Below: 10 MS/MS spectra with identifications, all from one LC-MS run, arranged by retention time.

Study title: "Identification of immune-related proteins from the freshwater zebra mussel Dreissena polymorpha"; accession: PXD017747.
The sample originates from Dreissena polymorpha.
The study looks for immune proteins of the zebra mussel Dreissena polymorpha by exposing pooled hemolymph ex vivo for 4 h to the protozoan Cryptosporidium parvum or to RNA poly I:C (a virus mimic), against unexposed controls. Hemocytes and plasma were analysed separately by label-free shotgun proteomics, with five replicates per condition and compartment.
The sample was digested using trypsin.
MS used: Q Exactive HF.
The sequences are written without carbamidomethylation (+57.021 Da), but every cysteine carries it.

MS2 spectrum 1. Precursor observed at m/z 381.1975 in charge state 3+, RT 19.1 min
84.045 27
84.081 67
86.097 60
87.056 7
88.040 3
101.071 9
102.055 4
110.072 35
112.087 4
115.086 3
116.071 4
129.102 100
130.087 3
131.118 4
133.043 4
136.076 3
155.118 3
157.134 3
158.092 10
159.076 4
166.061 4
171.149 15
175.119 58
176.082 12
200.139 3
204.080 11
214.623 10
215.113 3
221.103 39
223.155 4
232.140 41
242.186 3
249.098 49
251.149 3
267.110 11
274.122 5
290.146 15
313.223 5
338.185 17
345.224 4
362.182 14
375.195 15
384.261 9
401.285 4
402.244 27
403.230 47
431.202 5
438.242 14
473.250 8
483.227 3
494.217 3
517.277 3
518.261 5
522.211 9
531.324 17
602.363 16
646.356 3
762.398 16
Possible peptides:
1) EHLCAKLDR, very high
What each peak is:
84.045 27 imm. E-H2O
84.081 67 imm. K-NH3
86.097 60 imm. L/I
87.056 7 none
88.040 3 imm. D
101.071 9 none
102.055 4 a1
110.072 35 imm. H
112.087 4 imm. R-NH3
115.086 3 none
116.071 4 none
129.102 100 none
130.087 3 none
131.118 4 none
133.043 4 imm. C(cam)
136.076 3 none
155.118 3 none
157.134 3 none
158.092 10 y1-NH3
159.076 4 none
166.061 4 none
171.149 15 none
175.119 58 y1
176.082 12 none
200.139 3 int. AK
204.080 11 none
214.623 10 none
215.113 3 none
221.103 39 none
223.155 4 int. HL-CO
232.140 41 none
242.186 3 int. KL
249.098 49 b2-H2O
251.149 3 int. HL
267.110 11 b2
274.122 5 int. LC
290.146 15 y2
313.223 5 int. AKL
338.185 17 y8 3+
345.224 4 none
362.182 14 b3-H2O
375.195 15 parent-H2O 3+
384.261 9 none
401.285 4 none
402.244 27 none
403.230 47 y3
431.202 5 none
438.242 14 y7 2+
473.250 8 none
483.227 3 none
494.217 3 none
517.277 3 none
518.261 5 none
522.211 9 b4-H2O
531.324 17 y4
602.363 16 y5
646.356 3 none
762.398 16 y6

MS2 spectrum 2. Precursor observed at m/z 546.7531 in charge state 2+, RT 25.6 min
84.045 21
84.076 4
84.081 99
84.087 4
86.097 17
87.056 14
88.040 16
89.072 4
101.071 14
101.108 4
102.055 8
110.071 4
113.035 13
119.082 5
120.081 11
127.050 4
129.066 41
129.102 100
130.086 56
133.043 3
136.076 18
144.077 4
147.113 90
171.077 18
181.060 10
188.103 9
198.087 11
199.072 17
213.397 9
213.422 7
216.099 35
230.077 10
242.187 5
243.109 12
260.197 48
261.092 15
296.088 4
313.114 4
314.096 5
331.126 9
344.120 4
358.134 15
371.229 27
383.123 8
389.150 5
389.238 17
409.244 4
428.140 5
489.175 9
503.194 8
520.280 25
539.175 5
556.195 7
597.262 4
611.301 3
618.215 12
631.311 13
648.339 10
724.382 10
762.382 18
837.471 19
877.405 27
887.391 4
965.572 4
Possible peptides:
1) TNDNQMEIK, very high
What each peak is:
84.045 21 imm. E-H2O
84.076 4 none
84.081 99 imm. K-NH3
84.087 4 none
86.097 17 imm. L/I
87.056 14 imm. N
88.040 16 imm. D
89.072 4 none
101.071 14 imm. Q
101.108 4 imm. K
102.055 8 imm. E
110.071 4 none
113.035 13 none
119.082 5 none
120.081 11 none
127.050 4 none
129.066 41 none
129.102 100 y1-H2O
130.086 56 y1-NH3
133.043 3 none
136.076 18 none
144.077 4 none
147.113 90 y1
171.077 18 none
181.060 10 none
188.103 9 a2
198.087 11 b2-H2O
199.072 17 b2-NH3
213.397 9 none
213.422 7 none
216.099 35 b2
230.077 10 int. ND
242.187 5 y2-H2O
243.109 12 int. NQ
260.197 48 y2
261.092 15 int. ME
296.088 4 none
313.114 4 b3-H2O
314.096 5 b3-NH3
331.126 9 b3
344.120 4 int. NDN
358.134 15 int. DNQ
371.229 27 y3-H2O
383.123 8 none
389.150 5 int. QME
389.238 17 y3
409.244 4 none
428.140 5 b4-NH3
489.175 9 int. DNQM
503.194 8 int. NQME
520.280 25 y4
539.175 5 none
556.195 7 b5-NH3
597.262 4 none
611.301 3 none
618.215 12 none
631.311 13 y5-NH3
648.339 10 y5
724.382 10 none
762.382 18 y6
837.471 19 none
877.405 27 y7
887.391 4 none
965.572 4 none

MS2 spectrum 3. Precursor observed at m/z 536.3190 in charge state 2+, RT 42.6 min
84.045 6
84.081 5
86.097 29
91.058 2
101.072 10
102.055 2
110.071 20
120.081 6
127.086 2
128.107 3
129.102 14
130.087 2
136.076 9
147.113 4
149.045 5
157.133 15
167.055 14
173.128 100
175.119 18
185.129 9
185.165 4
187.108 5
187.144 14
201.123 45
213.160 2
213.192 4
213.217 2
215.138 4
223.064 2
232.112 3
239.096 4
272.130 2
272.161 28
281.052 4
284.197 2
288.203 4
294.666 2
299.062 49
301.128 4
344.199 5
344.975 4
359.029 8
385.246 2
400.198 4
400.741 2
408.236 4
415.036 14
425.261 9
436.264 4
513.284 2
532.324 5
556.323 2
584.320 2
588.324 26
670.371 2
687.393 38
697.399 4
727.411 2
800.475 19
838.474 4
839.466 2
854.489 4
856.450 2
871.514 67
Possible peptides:
1) TVAIVYHIR, very high
What each peak is:
84.045 6 none
84.081 5 none
86.097 29 imm. L/I
91.058 2 none
101.072 10 none
102.055 2 none
110.071 20 imm. H
120.081 6 none
127.086 2 none
128.107 3 none
129.102 14 none
130.087 2 none
136.076 9 imm. Y
147.113 4 none
149.045 5 none
157.133 15 int. AI-CO
167.055 14 none
173.128 100 a2
175.119 18 y1
185.129 9 int. AI
185.165 4 int. IV-CO
187.108 5 none
187.144 14 none
201.123 45 b2
213.160 2 int. IV
213.192 4 none
213.217 2 none
215.138 4 none
223.064 2 none
232.112 3 none
239.096 4 none
272.130 2 none
272.161 28 b3
281.052 4 none
284.197 2 int. VAI
288.203 4 y2
294.666 2 y4 2+
299.062 49 none
301.128 4 int. YH
344.199 5 y5 2+
344.975 4 none
359.029 8 none
385.246 2 b4
400.198 4 int. VYH
400.741 2 y6 2+
408.236 4 y3-NH3
415.036 14 none
425.261 9 y3
436.264 4 y7 2+
513.284 2 int. IVYH
532.324 5 none
556.323 2 none
584.320 2 none
588.324 26 y4
670.371 2 y5-NH3
687.393 38 y5
697.399 4 none
727.411 2 none
800.475 19 y6
838.474 4 none
839.466 2 none
854.489 4 y7-NH3
856.450 2 none
871.514 67 y7

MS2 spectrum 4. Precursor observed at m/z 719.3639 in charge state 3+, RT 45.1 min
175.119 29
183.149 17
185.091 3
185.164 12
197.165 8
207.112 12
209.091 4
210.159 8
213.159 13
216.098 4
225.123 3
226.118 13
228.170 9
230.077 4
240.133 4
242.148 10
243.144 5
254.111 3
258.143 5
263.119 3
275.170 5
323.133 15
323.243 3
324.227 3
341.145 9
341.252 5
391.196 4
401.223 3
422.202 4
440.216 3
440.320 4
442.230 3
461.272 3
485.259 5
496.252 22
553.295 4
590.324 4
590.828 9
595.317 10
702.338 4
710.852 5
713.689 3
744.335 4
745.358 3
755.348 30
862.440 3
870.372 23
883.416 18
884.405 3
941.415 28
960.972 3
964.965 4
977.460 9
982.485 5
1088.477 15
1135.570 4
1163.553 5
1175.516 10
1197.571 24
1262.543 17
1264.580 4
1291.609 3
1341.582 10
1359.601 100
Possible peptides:
1) KVLVDNKPSSFADCVSYAR, very high
What each peak is:
175.119 29 y1
183.149 17 none
185.091 3 int. PS
185.164 12 int. VL-CO
197.165 8 none
207.112 12 none
209.091 4 none
210.159 8 b2-H2O
213.159 13 int. VL
216.098 4 none
225.123 3 none
226.118 13 none
228.170 9 b2
230.077 4 int. DN
240.133 4 none
242.148 10 none
243.144 5 int. NK
254.111 3 none
258.143 5 none
263.119 3 none
275.170 5 none
323.133 15 none
323.243 3 b3-H2O
324.227 3 b3-NH3
341.145 9 none
341.252 5 b3
391.196 4 none
401.223 3 none
422.202 4 none
440.216 3 none
440.320 4 b4
442.230 3 int. LVDN
461.272 3 none
485.259 5 none
496.252 22 y4
553.295 4 none
590.324 4 none
590.828 9 none
595.317 10 y5
702.338 4 none
710.852 5 none
713.689 3 parent-NH3 3+
744.335 4 none
745.358 3 none
755.348 30 y6
862.440 3 none
870.372 23 y7
883.416 18 none
884.405 3 none
941.415 28 y8
960.972 3 none
964.965 4 y17 2+
977.460 9 none
982.485 5 b18-H2O 2+
1088.477 15 y9
1135.570 4 none
1163.553 5 none
1175.516 10 y10
1197.571 24 none
1262.543 17 y11
1264.580 4 none
1291.609 3 none
1341.582 10 y12-H2O
1359.601 100 y12

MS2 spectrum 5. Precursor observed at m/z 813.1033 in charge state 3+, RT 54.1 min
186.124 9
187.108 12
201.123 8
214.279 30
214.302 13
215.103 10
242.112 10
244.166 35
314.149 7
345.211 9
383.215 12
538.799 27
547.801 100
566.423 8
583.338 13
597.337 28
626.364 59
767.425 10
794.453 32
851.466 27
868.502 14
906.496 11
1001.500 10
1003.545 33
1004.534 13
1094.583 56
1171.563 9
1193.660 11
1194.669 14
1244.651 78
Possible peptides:
1) IRVEQPAGKDVPGSPFSVEVTPK, high
What each peak is:
186.124 9 int. GK
187.108 12 int. SV
201.123 8 int. VT
214.279 30 none
214.302 13 none
215.103 10 int. DV
242.112 10 int. PGS
244.166 35 y2
314.149 7 none
345.211 9 y3
383.215 12 none
538.799 27 b10-H2O 2+
547.801 100 b10 2+
566.423 8 none
583.338 13 none
597.337 28 b11 2+
626.364 59 b5
767.425 10 none
794.453 32 b7
851.466 27 b8
868.502 14 none
906.496 11 y8
1001.500 10 none
1003.545 33 y9
1004.534 13 none
1094.583 56 b10
1171.563 9 none
1193.660 11 b11
1194.669 14 b11 isotope
1244.651 78 y12

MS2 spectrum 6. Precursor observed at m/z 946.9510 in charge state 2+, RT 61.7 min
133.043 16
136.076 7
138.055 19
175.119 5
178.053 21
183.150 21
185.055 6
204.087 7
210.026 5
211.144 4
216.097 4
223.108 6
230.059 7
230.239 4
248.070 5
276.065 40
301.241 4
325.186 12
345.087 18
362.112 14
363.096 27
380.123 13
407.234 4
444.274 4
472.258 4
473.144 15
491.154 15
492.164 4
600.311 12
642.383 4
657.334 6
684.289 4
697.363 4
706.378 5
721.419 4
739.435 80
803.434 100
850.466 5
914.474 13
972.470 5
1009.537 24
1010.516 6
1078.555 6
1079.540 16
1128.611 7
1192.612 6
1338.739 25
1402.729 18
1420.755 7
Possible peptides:
1) CDSQPINFQPPTTM[+15.9949]IK, very high
What each peak is:
133.043 16 a1
136.076 7 none
138.055 19 none
175.119 5 none
178.053 21 none
183.150 21 int. PI-CO
185.055 6 none
204.087 7 none
210.026 5 none
211.144 4 int. PI
216.097 4 int. SQ
223.108 6 none
230.059 7 none
230.239 4 none
248.070 5 a2
276.065 40 b2
301.241 4 none
325.186 12 int. PIN
345.087 18 b3-H2O
362.112 14 none
363.096 27 b3
380.123 13 none
407.234 4 y3
444.274 4 none
472.258 4 none
473.144 15 b4-H2O
491.154 15 b4
492.164 4 none
600.311 12 int. PINFQ
642.383 4 y6-CH4SO
657.334 6 none
684.289 4 none
697.363 4 int. PINFQP
706.378 5 y6
721.419 4 none
739.435 80 y7-CH4SO
803.434 100 y7
850.466 5 none
914.474 13 y8-NH3
972.470 5 none
1009.537 24 none
1010.516 6 none
1078.555 6 y9
1079.540 16 none
1128.611 7 none
1192.612 6 y10
1338.739 25 y12-CH4SO
1402.729 18 y12
1420.755 7 none

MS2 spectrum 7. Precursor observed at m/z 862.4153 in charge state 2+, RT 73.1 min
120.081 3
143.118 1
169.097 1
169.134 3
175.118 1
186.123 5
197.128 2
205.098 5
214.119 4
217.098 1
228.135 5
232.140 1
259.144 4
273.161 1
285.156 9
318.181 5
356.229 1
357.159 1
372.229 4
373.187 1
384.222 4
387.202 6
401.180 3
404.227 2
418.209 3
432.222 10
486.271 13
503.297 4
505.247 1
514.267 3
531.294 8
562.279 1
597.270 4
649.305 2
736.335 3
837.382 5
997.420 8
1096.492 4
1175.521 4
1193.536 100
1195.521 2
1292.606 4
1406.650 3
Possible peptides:
1) FGLNVPVCTSSGSWGR, very high
What each peak is:
120.081 3 imm. F
143.118 1 none
169.097 1 none
169.134 3 int. VP-CO
175.118 1 y1
186.123 5 int. NV-CO
197.128 2 int. VP
205.098 5 b2
214.119 4 int. NV
217.098 1 none
228.135 5 int. LN
232.140 1 y2
259.144 4 none
273.161 1 none
285.156 9 int. GLN
318.181 5 b3
356.229 1 none
357.159 1 int. PVC
372.229 4 none
373.187 1 none
384.222 4 int. GLNV
387.202 6 none
401.180 3 none
404.227 2 a4
418.209 3 none
432.222 10 b4
486.271 13 none
503.297 4 a5
505.247 1 y4
514.267 3 b5-NH3
531.294 8 b5
562.279 1 y5
597.270 4 y11 2+
649.305 2 y6
736.335 3 y7
837.382 5 y8
997.420 8 y9
1096.492 4 y10
1175.521 4 y11-H2O
1193.536 100 y11
1195.521 2 none
1292.606 4 y12
1406.650 3 y13

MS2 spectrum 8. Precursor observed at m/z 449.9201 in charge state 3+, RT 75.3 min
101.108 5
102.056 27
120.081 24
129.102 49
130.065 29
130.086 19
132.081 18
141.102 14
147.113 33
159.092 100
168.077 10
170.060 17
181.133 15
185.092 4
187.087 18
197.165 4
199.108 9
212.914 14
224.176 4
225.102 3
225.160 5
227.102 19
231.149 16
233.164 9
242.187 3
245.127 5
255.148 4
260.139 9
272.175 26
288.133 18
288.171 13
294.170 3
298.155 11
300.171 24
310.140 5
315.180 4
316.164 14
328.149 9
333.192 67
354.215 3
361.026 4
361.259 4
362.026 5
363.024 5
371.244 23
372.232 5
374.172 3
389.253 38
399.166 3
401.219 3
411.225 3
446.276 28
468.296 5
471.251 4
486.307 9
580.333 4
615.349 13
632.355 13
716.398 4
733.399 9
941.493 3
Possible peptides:
1) KLFPETWLWK, very high
What each peak is:
101.108 5 a1
102.056 27 imm. E
120.081 24 imm. F
129.102 49 y1-H2O
130.065 29 none
130.086 19 y1-NH3
132.081 18 none
141.102 14 none
147.113 33 y1
159.092 100 imm. W
168.077 10 none
170.060 17 none
181.133 15 none
185.092 4 none
187.087 18 none
197.165 4 none
199.108 9 int. PE-CO
212.914 14 none
224.176 4 b2-H2O
225.102 3 none
225.160 5 b2-NH3
227.102 19 int. PE
231.149 16 none
233.164 9 none
242.187 3 b2
245.127 5 int. FP
255.148 4 none
260.139 9 int. TW-CO
272.175 26 int. WL-CO
288.133 18 int. TW
288.171 13 none
294.170 3 none
298.155 11 none
300.171 24 int. WL
310.140 5 int. PET-H2O
315.180 4 y2-H2O
316.164 14 y2-NH3
328.149 9 int. PET
333.192 67 y2
354.215 3 none
361.026 4 none
361.259 4 a3
362.026 5 none
363.024 5 none
371.244 23 b3-H2O
372.232 5 b3-NH3
374.172 3 int. FPE
389.253 38 b3
399.166 3 none
401.219 3 int. TWL
411.225 3 none
446.276 28 y3
468.296 5 b4-H2O
471.251 4 y7-H2O 2+
486.307 9 b4
580.333 4 none
615.349 13 b5
632.355 13 y4
716.398 4 b6
733.399 9 y5
941.493 3 y7-H2O

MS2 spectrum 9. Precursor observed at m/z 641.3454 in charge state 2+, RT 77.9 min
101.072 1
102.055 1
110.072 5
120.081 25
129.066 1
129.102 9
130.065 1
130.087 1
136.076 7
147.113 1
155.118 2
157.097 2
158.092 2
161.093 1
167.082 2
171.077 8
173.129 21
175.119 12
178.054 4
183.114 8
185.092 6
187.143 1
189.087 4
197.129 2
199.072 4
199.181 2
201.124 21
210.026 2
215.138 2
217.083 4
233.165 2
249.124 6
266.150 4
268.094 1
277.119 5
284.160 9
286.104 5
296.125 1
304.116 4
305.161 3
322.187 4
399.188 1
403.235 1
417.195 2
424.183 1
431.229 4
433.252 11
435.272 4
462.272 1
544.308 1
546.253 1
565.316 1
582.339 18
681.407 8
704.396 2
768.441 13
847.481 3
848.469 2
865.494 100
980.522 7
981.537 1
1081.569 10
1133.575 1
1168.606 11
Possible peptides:
1) ISTDPSVFIFR, very high
What each peak is:
101.072 1 none
102.055 1 none
110.072 5 none
120.081 25 imm. F
129.066 1 none
129.102 9 none
130.065 1 none
130.087 1 none
136.076 7 none
147.113 1 none
155.118 2 none
157.097 2 int. PS-CO
158.092 2 y1-NH3
161.093 1 int. ST-CO
167.082 2 int. PS-H2O
171.077 8 int. ST-H2O
173.129 21 a2
175.119 12 y1
178.054 4 none
183.114 8 b2-H2O
185.092 6 int. PS
187.143 1 none
189.087 4 int. ST
197.129 2 none
199.072 4 int. TD-H2O
199.181 2 none
201.124 21 b2
210.026 2 none
215.138 2 none
217.083 4 int. TD
233.165 2 none
249.124 6 none
266.150 4 none
268.094 1 none
277.119 5 none
284.160 9 b3-H2O
286.104 5 int. STD-H2O
296.125 1 none
304.116 4 int. STD
305.161 3 y2-NH3
322.187 4 y2
399.188 1 b4-H2O
403.235 1 none
417.195 2 b4
424.183 1 none
431.229 4 int. PSVF
433.252 11 y7 2+
435.272 4 y3
462.272 1 none
544.308 1 none
546.253 1 none
565.316 1 y4-NH3
582.339 18 y4
681.407 8 y5
704.396 2 none
768.441 13 y6
847.481 3 y7-H2O
848.469 2 y7-NH3
865.494 100 y7
980.522 7 y8
981.537 1 none
1081.569 10 y9
1133.575 1 none
1168.606 11 y10

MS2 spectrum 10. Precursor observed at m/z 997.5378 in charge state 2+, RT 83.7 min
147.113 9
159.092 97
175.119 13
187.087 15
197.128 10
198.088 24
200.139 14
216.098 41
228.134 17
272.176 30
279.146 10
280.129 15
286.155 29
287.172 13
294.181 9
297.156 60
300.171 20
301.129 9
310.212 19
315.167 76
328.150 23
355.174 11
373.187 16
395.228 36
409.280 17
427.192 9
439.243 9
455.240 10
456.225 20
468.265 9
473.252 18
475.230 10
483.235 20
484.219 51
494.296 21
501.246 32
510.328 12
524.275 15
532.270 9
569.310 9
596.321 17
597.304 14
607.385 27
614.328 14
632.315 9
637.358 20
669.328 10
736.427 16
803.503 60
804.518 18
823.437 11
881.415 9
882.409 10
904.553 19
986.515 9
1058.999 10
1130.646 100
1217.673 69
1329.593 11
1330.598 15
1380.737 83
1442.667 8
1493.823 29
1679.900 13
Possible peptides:
1) QSVWIYSPETPVLVTFK, very high
What each peak is:
147.113 9 y1
159.092 97 imm. W
175.119 13 none
187.087 15 none
197.128 10 int. PV
198.088 24 b2-H2O
200.139 14 none
216.098 41 b2
228.134 17 none
272.176 30 int. WI-CO
279.146 10 none
280.129 15 none
286.155 29 int. VW
287.172 13 a3
294.181 9 y2
297.156 60 b3-H2O
300.171 20 int. WI
301.129 9 none
310.212 19 int. PVL
315.167 76 b3
328.150 23 int. PET
355.174 11 int. SVW-H2O
373.187 16 int. SVW
395.228 36 y3
409.280 17 int. PVLV
427.192 9 none
439.243 9 none
455.240 10 none
456.225 20 none
468.265 9 none
473.252 18 a4
475.230 10 none
483.235 20 b4-H2O
484.219 51 b4-NH3
494.296 21 y4
501.246 32 b4
510.328 12 int. PVLVT
524.275 15 none
532.270 9 none
569.310 9 none
596.321 17 b5-H2O
597.304 14 b5-NH3
607.385 27 y5
614.328 14 b5
632.315 9 none
637.358 20 int. PETPVL
669.328 10 none
736.427 16 none
803.503 60 y7
804.518 18 none
823.437 11 none
881.415 9 none
882.409 10 none
904.553 19 y8
986.515 9 none
1058.999 10 none
1130.646 100 y10
1217.673 69 y11
1329.593 11 none
1330.598 15 none
1380.737 83 y12
1442.667 8 none
1493.823 29 y13
1679.900 13 y14
Likely also present: FAWNIQIPGGSQFVLGFNEPDHGEQAK/3 at m/z 996.16, with 532.270 [y5] | 632.315 [b5] | 669.328 [y6] | 881.415 [y8]